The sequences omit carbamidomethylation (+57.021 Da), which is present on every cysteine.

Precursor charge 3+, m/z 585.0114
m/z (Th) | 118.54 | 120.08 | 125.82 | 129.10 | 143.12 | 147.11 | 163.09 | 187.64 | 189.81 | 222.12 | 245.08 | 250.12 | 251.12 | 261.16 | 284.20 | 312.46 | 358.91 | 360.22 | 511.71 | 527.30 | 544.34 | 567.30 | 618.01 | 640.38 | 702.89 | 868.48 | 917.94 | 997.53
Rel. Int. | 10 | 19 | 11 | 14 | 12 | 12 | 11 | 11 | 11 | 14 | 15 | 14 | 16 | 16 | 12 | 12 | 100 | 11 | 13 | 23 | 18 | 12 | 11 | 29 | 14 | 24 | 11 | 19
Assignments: 147.11 y1+ +K, 261.16 y2+ +N, 360.22 y3+ +V, 544.34 y5+ +AL, 527.30 b4+, 640.38 b5+ +L, 868.48 b7+ +LD, 997.53 b8+ +E, 129.10 y1-H2O+, 284.20 internal LVA
Peptide matches:
  REQLLLDELVALVNK | secure, 99%
Modifications: none | Elemental formula: C78H137N21O24 | Calculated mass: 1752.0145 Da | Explained intensity: 36% | Bond coverage: 8 of 14 | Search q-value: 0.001 | Protein: EH domain-binding protein 1 (EHBP1, Q8NDI1) | Position in protein: 1174-1188

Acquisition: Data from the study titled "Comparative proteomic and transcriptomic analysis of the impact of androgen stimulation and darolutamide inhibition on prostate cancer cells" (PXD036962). Sample species: Homo sapiens. The sample: strain: VCaP; material: prostate cancer cell line. Digested with trypsin. Acquired on Q Exactive Plus with HCD.